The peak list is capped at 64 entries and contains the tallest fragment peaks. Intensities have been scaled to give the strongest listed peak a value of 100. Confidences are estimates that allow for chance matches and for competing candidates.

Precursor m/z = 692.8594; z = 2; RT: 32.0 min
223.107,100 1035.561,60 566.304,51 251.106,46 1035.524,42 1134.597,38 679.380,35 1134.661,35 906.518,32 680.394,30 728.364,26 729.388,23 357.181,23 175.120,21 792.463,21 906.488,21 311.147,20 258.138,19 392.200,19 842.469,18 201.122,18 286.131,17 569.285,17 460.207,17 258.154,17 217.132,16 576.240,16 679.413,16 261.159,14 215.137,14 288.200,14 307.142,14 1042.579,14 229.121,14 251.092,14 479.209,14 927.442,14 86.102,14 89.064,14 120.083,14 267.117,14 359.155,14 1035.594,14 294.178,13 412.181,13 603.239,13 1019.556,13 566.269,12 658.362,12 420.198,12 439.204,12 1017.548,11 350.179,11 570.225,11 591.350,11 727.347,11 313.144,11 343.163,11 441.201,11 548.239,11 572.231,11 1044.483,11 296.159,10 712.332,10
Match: SYVENILFMLR (0.99)
Molecular formula: C64H101N15O17S | Precursor error: -12.9 ppm | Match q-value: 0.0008 | From protein: Citrate synthase (gltA, P56062) | Protein positions: 193-203 | Organism: Helicobacter pylori | Precursor neutral mass: 1383.704 Da | Stretches of unproven order: S1-Y2, F8-M9
Ion assignments:
120.083: imm F
175.120: y1
223.107: a2
251.106: b2
288.200: y2
392.200: internal-LFM
479.209: b4
566.304: y4
576.240: b5-17
679.380: y5
792.463: y6
906.518: y7
1017.548: y8-18
1035.561: y8

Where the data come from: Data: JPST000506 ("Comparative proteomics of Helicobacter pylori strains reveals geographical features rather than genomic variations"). Sample conditions: organism: Helicobacter pylori. Digestion: trypsin.